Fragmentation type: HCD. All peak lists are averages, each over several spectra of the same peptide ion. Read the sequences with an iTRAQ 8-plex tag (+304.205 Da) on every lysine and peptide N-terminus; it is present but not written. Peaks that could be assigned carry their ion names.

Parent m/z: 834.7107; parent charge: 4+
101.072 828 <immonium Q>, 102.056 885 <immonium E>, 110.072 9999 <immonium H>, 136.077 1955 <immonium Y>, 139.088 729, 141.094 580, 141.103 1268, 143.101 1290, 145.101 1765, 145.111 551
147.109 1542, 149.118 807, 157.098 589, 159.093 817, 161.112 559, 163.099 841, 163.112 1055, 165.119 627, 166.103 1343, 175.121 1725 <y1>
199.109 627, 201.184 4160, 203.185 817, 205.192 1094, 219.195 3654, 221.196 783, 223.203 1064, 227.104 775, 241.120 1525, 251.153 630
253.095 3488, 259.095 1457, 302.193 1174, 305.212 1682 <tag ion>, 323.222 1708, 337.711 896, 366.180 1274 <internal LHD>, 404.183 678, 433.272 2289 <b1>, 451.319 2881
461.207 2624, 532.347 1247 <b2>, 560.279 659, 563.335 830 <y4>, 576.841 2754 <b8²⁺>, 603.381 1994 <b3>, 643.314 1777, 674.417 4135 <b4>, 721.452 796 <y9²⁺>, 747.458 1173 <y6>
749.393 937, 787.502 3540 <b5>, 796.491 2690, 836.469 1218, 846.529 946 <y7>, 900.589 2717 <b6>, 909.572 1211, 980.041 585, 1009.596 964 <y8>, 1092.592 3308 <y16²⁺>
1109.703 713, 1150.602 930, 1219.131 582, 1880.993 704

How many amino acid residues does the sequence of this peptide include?
Residues: 24.

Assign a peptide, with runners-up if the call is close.
QVAAILHDPEASENDKYVALQFLR (0.99)

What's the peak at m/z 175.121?
m/z 175.121 corresponds to y1, i.e. the last residue (R), charge 1+.